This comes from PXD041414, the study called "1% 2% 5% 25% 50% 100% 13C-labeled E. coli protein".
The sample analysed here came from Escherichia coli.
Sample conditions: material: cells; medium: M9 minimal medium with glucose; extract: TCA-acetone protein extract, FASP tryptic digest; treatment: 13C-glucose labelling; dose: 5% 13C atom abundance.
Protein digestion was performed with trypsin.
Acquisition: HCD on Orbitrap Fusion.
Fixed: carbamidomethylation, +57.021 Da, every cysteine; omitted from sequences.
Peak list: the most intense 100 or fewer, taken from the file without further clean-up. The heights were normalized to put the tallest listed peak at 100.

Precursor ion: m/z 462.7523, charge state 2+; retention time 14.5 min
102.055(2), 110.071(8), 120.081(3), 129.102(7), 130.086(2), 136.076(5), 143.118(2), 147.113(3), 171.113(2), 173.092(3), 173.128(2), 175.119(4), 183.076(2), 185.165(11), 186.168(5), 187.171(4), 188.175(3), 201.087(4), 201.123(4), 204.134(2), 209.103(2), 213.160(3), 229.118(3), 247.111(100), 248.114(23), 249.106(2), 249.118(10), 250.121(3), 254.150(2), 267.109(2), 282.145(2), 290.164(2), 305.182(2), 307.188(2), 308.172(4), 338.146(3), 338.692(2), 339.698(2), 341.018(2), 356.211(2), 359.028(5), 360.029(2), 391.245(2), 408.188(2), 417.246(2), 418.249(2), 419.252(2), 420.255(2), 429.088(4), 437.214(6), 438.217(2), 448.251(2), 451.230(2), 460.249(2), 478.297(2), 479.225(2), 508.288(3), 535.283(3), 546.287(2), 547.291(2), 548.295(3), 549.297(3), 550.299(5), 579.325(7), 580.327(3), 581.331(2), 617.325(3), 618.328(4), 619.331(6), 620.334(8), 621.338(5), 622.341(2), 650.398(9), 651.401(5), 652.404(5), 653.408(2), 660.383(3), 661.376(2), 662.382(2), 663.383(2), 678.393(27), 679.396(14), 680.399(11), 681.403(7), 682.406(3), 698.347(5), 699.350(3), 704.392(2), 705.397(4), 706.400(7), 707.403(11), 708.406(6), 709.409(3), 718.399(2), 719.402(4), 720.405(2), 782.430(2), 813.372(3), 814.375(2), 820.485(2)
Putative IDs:
1. KLEHAVPM (0.85)
2. none of these (0.15)
Mods: none | Calculated mass: 923.4899 Da | Explained intensity: 51% | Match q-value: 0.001 | Species: Escherichia coli | Observed mass: 923.490 Da | Cleavage: one end was not made by the enzyme | Order not shown by the fragments: K1-H4, P7-M8
Marked peaks: 102.055 (immonium E); 110.071 (immonium H); 143.118 (int AV-CO); 171.113 (int AV); 209.103 (int HA); 247.111 (y2); 248.114 (y2 13C); 267.109 (int EH); 290.164 (b5²⁺); 308.172 (int HAV); 338.146 (int EHA); 437.214 (int EHAV); 438.217 (int EHAV 13C); 451.230 (int LEHA); 508.288 (b4); 579.325 (b5); 580.327 (b5 13C); 581.331 (b5 13C2); 650.398 (a6); 651.401 (a6 13C); 660.383 (b6-H2O); 678.393 (b6); 679.396 (b6 13C); 680.399 (b6 13C2); 681.403 (b6 13C3)